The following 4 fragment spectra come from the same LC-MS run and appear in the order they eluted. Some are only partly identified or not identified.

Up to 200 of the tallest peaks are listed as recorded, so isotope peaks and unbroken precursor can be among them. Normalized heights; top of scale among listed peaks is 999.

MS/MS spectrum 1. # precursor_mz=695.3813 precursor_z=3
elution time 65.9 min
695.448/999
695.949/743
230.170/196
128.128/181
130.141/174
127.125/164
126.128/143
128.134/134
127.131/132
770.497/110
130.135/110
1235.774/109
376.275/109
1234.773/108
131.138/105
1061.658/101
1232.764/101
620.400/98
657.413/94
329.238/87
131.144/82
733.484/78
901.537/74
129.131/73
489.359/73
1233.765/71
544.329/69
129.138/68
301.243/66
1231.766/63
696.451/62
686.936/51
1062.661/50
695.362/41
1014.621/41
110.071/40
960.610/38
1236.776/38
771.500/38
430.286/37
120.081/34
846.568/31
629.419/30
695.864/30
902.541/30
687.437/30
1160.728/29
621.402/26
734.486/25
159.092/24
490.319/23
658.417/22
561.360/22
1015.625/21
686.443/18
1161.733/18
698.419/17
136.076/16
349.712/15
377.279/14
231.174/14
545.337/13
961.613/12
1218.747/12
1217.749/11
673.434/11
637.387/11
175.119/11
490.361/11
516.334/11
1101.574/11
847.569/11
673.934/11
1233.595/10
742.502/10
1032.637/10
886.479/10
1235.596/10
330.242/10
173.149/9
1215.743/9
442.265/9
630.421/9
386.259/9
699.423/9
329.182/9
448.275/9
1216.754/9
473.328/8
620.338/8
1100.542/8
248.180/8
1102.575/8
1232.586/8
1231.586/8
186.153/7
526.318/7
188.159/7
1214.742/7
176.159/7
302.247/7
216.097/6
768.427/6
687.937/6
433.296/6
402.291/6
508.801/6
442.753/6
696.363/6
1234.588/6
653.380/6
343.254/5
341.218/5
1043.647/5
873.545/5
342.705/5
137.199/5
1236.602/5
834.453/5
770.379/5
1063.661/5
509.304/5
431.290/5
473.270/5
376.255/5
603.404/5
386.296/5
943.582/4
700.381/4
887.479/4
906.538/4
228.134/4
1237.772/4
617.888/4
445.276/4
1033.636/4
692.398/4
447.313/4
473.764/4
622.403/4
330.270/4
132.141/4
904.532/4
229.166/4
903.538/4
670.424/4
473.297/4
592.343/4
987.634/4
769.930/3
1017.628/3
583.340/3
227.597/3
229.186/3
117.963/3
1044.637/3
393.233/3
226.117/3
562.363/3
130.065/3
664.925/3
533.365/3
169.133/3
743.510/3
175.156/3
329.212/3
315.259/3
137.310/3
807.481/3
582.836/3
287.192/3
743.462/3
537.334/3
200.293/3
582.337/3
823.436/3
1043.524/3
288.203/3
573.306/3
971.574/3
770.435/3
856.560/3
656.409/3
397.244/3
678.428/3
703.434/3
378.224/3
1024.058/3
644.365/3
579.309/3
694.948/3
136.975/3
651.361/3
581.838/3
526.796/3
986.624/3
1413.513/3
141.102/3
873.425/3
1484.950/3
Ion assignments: 110.071 [imm H] | 120.081 [imm F] | 126.128 [tag reporter] | 127.125 [tag reporter] | 127.131 [tag reporter] | 128.128 [tag reporter] | 128.134 [tag reporter] | 129.131 [tag reporter] | 129.138 [tag reporter] | 130.135 [tag reporter] | 130.141 [tag reporter] | 131.138 [tag reporter] | 131.144 [tag reporter] | 132.141 [tag reporter iso1] | 159.092 [imm W] | 175.119 [y1] | 230.170 [tag ion] | 231.174 [tag ion iso1] | 288.203 [y2] | 349.712 [b4^2] | 442.753 [b5^2] | 448.275 [b2] | 526.796 [b7-H2O^2] | 533.365 [a3] | 561.360 [b3] | 562.363 [b3 iso1] | 670.424 [a4] | 698.419 [b4] | 699.423 [b4 iso1] | 834.453 [b12^2] | 886.479 [y7] | 887.479 [y7 iso1] | 1101.574 [y9] | 1102.575 [y9 iso1]
Best hit: [TMT6plex]-AFIHWVSQPLVC[Carbamidomethyl]EIR - about even

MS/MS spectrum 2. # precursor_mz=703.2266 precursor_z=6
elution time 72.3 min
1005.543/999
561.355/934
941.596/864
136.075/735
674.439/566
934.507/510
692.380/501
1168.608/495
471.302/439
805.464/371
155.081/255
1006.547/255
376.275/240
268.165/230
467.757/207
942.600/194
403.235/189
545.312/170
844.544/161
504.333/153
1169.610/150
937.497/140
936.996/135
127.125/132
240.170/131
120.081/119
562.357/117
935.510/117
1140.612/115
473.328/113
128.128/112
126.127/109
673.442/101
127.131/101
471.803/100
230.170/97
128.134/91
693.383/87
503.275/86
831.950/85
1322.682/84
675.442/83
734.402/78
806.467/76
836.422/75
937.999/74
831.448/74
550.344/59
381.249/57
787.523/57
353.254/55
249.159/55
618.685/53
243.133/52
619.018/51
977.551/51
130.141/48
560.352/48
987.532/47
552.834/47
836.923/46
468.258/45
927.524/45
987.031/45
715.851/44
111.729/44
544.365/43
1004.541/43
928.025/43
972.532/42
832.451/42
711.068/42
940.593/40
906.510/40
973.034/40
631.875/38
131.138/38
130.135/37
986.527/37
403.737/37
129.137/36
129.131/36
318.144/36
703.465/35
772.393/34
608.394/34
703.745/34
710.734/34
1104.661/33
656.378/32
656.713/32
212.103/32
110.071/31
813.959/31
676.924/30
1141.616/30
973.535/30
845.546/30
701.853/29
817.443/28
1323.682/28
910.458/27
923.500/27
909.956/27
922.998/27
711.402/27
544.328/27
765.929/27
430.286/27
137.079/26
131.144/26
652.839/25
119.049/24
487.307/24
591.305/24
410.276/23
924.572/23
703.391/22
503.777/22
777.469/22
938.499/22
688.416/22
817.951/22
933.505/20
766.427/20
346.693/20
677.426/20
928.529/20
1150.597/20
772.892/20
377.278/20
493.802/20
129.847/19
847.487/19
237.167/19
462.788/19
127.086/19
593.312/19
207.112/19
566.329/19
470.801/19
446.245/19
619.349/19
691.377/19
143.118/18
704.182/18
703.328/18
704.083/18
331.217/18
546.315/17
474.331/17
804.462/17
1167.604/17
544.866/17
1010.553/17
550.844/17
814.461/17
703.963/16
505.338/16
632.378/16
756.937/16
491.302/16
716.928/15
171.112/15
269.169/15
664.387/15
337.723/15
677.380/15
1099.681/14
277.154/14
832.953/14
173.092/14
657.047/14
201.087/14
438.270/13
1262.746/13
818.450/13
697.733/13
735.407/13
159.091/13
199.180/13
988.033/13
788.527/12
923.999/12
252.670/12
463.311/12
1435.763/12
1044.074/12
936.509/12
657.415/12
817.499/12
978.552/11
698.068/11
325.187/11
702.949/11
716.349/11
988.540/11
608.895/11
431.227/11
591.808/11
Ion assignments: 110.071 [imm H] | 120.081 [imm F] | 126.127 [tag reporter] | 127.125 [tag reporter] | 127.131 [tag reporter] | 128.128 [tag reporter] | 128.134 [tag reporter] | 129.131 [tag reporter] | 129.137 [tag reporter] | 130.135 [tag reporter] | 130.141 [tag reporter] | 131.138 [tag reporter] | 131.144 [tag reporter] | 136.075 [imm Y] | 137.079 [imm Y iso1] | 230.170 [tag ion] | 331.217 [b1] | 376.275 [y1] | 377.278 [y1 iso1] | 446.245 [b2] | 463.311 [y2] | 544.365 [y6^2] | 544.866 [y6^2 iso1] | 593.312 [b3] | 608.394 [y7^2] | 608.895 [y7^2 iso1] | 618.685 [y13^3] | 619.018 [y13^3 iso1] | 619.349 [y13^3 iso2] | 656.378 [y14^3] | 656.713 [y14^3 iso1] | 657.047 [y14^3 iso2] | 664.387 [a4] | 673.442 [y4] | 676.924 [y8^2] | 677.426 [y8^2 iso1] | 692.380 [b4] | 693.383 [b4 iso1] | 710.734 [y15^3] | 711.068 [y15^3 iso1] | 711.402 [y15^3 iso2] | 756.937 [y9^2] | 765.929 [b11^2] | 766.427 [b11^2 iso1] | 777.469 [a5] | 805.464 [b5] | 806.467 [b5 iso1] | 813.959 [y10^2] | 814.461 [y10^2 iso1] | 831.448 [b12^2] | 831.950 [b12^2 iso1] | 832.451 [b12^2 iso2] | 832.953 [b12^2 iso3] | 906.510 [a6] | 927.524 [y13^2] | 928.025 [y13^2 iso1] | 928.529 [y13^2 iso2] | 934.507 [b6] | 935.510 [b6 iso1] | 936.509 [b6 iso2] | 936.996 [b14^2] | 937.497 [b14^2 iso1] | 937.999 [b14^2 iso2] | 938.499 [b14^2 iso3] | 986.527 [b15^2] | 987.031 [b15^2 iso1] | 987.532 [b15^2 iso2] | 988.033 [b15^2 iso3]
Best hit: [TMT6plex]-TDFVLEFPRPVMPNVIYIGGINC[Carbamidomethyl]HQGK[TMT6plex]PLSK[TMT6plex] - almost certain
Modified residues: a TMT 6/10/11-plex tag on the N-terminus, carbamidomethylation on C23, a TMT 6/10/11-plex tag on K27 and a TMT 6/10/11-plex tag on K31
Elemental formula: C185[13C]12H312N45[15N]3O49S2
Precursor error: +0.2 ppm
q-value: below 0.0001
Protein match: UDP-glucuronosyltransferase 1A7 (Ugt1a7, Q6ZQM8)
Probably mixed in: [TMT6plex]-TVDFLEAYPGILGQK[TMT6plex], 3+, precursor 703.74. Ions: 430.286 [b2] | 504.333 [y2] | 545.312 [b3] | 561.355 [y3] | 674.439 [y4] | 787.523 [y5] | 844.544 [y6] | 941.596 [y7] | 1005.543 [b7] | 1104.661 [y8] | 1168.608 [b8] | 1322.682 [b10] | 1435.763 [b11]

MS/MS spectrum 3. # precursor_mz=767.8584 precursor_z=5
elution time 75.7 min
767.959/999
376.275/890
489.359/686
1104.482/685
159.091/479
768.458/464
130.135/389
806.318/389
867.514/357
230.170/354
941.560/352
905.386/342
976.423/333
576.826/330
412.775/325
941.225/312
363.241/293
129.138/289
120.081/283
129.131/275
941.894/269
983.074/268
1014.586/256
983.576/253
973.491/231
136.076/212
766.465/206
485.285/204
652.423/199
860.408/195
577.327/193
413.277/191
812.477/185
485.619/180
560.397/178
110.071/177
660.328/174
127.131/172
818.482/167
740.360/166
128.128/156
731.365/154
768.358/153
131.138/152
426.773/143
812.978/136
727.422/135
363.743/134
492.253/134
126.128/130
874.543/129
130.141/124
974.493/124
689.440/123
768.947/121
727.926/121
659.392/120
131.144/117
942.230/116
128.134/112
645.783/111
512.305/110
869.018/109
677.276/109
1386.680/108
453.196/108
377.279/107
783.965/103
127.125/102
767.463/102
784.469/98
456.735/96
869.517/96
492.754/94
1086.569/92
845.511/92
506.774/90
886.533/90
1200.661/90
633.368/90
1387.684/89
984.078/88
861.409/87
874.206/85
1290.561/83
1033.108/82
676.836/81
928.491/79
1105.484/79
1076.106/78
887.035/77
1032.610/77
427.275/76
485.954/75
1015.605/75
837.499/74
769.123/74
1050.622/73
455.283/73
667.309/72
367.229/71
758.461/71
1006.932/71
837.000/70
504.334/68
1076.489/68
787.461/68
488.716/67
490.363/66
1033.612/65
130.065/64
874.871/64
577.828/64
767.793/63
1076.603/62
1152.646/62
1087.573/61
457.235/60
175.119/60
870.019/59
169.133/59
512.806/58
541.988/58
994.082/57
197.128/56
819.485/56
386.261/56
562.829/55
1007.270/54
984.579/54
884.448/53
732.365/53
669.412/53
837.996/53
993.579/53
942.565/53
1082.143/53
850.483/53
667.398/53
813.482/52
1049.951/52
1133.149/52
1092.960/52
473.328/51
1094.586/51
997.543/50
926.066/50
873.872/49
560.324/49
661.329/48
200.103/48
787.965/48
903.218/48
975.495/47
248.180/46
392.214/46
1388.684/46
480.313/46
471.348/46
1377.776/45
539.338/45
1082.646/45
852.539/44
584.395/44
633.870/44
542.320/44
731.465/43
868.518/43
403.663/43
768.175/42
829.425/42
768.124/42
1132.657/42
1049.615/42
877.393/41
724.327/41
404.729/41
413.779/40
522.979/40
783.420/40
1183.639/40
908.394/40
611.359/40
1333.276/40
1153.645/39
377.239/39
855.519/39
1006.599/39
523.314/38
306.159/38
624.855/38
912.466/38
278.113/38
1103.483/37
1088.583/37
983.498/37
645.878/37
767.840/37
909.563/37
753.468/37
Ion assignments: 110.071 [imm H] | 126.128 [tag reporter] | 127.125 [tag reporter] | 127.131 [tag reporter] | 128.128 [tag reporter] | 128.134 [tag reporter] | 129.131 [tag reporter] | 129.138 [tag reporter] | 130.135 [tag reporter] | 130.141 [tag reporter] | 131.138 [tag reporter] | 131.144 [tag reporter] | 230.170 [tag ion] | 367.229 [b1] | 376.275 [y1] | 377.279 [y1 iso1] | 392.214 [b5^2] | 456.735 [b6^2] | 457.235 [b6^2 iso1] | 471.348 [y2-H2O] | 480.313 [b2] | 485.285 [b9^3] | 485.619 [b9^3 iso1] | 485.954 [b9^3 iso2] | 489.359 [y2] | 490.363 [y2 iso1] | 492.253 [b7^2] | 492.754 [b7^2 iso1] | 522.979 [b10^3] | 523.314 [b10^3 iso1] | 541.988 [b11^3] | 542.320 [b11^3 iso1] | 560.324 [int(K[TMT6plex]SD)] | 560.397 [y3] | 659.392 [int(VK[TMT6plex]SD)] | 689.440 [y4] | 727.422 [b9^2] | 727.926 [b9^2 iso1] | 783.420 [b5] | 783.965 [b10^2] | 784.469 [b10^2 iso1] | 787.461 [y10^2] | 787.965 [y10^2 iso1] | 812.477 [b11^2] | 812.978 [b11^2 iso1] | 813.482 [b11^2 iso2] | 818.482 [y5] | 819.485 [y5 iso1] | 837.000 [y11^2] | 837.499 [y11^2 iso1] | 837.996 [y11^2 iso2] | 869.018 [b12^2] | 869.517 [b12^2 iso1] | 870.019 [b12^2 iso2] | 873.872 [b18^3] | 874.206 [b18^3 iso1] | 874.543 [b18^3 iso2] | 874.871 [b18^3 iso3] | 886.533 [y12^2] | 887.035 [y12^2 iso1] | 912.466 [b6] | 941.225 [b20^3] | 941.560 [b20^3 iso1] | 941.894 [b20^3 iso2] | 942.230 [b20^3 iso3] | 983.074 [b14^2] | 983.498 [b7] | 983.576 [b14^2 iso1] | 984.078 [b14^2 iso2] | 984.579 [b14^2 iso3] | 993.579 [y14^2] | 994.082 [y14^2 iso1] | 1006.599 [b22^3] | 1006.932 [b22^3 iso1] | 1007.270 [b22^3 iso2] | 1032.610 [b15^2] | 1033.108 [b15^2 iso1] | 1033.612 [b15^2 iso2] | 1049.615 [b23^3] | 1049.951 [b23^3 iso1] | 1082.143 [b16^2] | 1082.646 [b16^2 iso1]
Best hit: [TMT6plex]-HISTDEALK[TMT6plex]LGILDVVVK[TMT6plex]SDPVEEAIK[TMT6plex] - almost certain
Modified residues: a TMT 6/10/11-plex tag on the N-terminus, a TMT 6/10/11-plex tag on K9, a TMT 6/10/11-plex tag on K18 and a TMT 6/10/11-plex tag on K27
Elemental formula: C162[13C]16H300N36[15N]4O51
Precursor error: +0.7 ppm
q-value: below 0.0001
Protein match: Peroxisomal bifunctional enzyme (Ehhadh, Q9DBM2)
Probably mixed in: [TMT6plex]-DC[Carbamidomethyl]GDEVAQWFTNYLK[TMT6plex], 3+, precursor 768.72. Ions: 652.423 [y3] | 677.276 [b4] | 766.465 [y4] | 806.318 [b5] | 867.514 [y5] | 905.386 [b6] | 976.423 [b7] | 1014.586 [y6] | 1104.482 [b8] | 1200.661 [y7] | 1290.561 [b9]

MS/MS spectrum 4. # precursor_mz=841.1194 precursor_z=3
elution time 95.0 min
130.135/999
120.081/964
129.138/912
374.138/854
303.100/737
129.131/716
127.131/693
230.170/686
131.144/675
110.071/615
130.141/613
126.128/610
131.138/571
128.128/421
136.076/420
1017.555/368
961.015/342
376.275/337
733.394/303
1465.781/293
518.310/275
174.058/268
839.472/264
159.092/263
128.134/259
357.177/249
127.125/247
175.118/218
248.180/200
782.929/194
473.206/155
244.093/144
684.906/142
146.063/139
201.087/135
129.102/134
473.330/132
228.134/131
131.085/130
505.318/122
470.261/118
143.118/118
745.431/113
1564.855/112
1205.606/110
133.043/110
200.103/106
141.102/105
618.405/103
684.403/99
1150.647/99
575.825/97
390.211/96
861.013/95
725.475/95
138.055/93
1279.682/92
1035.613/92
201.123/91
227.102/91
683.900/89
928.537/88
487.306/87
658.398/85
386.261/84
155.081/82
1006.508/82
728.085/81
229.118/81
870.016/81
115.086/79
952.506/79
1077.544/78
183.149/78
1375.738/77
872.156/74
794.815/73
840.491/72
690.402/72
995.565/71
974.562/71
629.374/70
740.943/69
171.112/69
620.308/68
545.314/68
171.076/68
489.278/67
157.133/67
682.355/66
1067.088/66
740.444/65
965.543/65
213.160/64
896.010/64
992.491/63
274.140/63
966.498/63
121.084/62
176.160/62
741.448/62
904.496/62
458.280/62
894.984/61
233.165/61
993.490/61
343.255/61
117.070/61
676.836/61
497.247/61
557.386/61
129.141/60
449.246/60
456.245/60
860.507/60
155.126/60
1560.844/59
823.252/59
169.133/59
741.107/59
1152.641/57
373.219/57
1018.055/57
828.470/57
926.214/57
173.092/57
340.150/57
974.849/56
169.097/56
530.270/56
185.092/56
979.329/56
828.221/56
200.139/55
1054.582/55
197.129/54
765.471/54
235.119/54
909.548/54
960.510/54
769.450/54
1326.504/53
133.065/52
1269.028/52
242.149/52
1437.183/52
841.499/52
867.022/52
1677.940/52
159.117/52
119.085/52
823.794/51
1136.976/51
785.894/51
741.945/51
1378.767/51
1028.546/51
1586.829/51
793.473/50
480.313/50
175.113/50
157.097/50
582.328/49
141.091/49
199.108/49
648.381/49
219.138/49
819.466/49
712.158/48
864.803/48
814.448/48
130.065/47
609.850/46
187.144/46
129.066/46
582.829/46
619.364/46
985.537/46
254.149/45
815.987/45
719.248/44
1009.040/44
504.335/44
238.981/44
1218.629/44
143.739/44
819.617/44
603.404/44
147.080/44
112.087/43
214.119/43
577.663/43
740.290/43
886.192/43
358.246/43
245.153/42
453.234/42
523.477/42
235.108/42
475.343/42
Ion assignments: 120.081 [imm F] | 121.084 [imm F iso1] | 126.128 [tag reporter] | 127.125 [tag reporter] | 127.131 [tag reporter] | 128.128 [tag reporter] | 128.134 [tag reporter] | 129.131 [tag reporter] | 129.138 [tag reporter] | 129.141 [tag reporter] | 130.135 [tag reporter] | 130.141 [tag reporter] | 131.138 [tag reporter] | 131.144 [tag reporter] | 133.043 [imm C(cam)] | 136.076 [imm Y] | 230.170 [tag ion] | 376.275 [y1] | 458.280 [b2] | 487.306 [y2-H2O] | 505.318 [y2] | 545.314 [b3] | 618.405 [y3] | 658.398 [b4] | 745.431 [b5] | 765.471 [y4] | 928.537 [y5] | 1006.508 [b7] | 1077.544 [b8] | 1152.641 [y7-NH3] | 1205.606 [b9]
Best hit: [TMT6plex]-DLSLSC[Carbamidomethyl]TAQFLQYFLEK[TMT6plex] - almost certain
Modified residues: a TMT 6/10/11-plex tag on the N-terminus, carbamidomethylation on C6 and a TMT 6/10/11-plex tag on K17
Elemental formula: C110[13C]8H183N23[15N]2O33S
Precursor error: +0.9 ppm
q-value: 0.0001
Protein match: Threonine synthase-like 2 (Thnsl2, Q80W22)

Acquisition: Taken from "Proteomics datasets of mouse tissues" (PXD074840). This sample is of Mus musculus origin. Tissue-resolved proteome and N-glycoproteome atlas of adult male and female C57BL/6N mice across many tissues. Each tissue was analysed as a TMT 11-plex set of five males and five females plus a pooled reference. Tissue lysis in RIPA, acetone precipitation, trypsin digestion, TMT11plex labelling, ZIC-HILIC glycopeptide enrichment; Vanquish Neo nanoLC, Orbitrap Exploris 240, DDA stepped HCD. The digest was prepared with trypsin. Instrument and fragmentation method: Orbitrap Exploris 240, HCD.